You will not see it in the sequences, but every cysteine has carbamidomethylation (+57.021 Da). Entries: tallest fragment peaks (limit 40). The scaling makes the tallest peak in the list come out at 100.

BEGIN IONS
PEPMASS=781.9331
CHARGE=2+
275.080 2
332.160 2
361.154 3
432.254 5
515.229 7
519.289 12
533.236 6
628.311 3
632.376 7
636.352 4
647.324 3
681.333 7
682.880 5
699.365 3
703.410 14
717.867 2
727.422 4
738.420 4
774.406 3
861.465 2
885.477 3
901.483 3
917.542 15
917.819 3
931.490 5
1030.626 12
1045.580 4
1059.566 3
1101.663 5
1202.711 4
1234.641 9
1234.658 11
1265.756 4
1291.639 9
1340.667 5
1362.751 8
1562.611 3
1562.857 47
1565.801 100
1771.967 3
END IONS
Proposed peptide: SLCTAIK(+86.04)AISSAVR - high
Elemental formula: C66H119N19O22S; Mass error: +1.2 ppm; Cleavages seen: 10 of 13; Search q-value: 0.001; Neutral mass: 1561.852 Da; Residues the ladder does not order: S11-R14
Peak identities: b(3)+ at 361.154, y(4)+ at 432.254, b(5)-H2O+ at 515.229, y(5)+ at 519.289, b(5)+ at 533.236, b(6)-H2O+ at 628.311, y(6)+ at 632.376, y(7)+ at 703.410, y(13)++ at 738.420, y(8)+ at 917.542, b(8)+ at 931.490, y(9)+ at 1030.626, y(10)+ at 1101.663, y(11)+ at 1202.711, y(12)+ at 1362.751, precursor+ at 1562.857

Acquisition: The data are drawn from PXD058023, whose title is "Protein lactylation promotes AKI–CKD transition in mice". The sample was taken from Mus musculus. Sample details: material: kidney. Protease: trypsin. Mass spectrometer used: timsTOF Pro. Charge deconvolution was applied to those fragments whose charge was readable.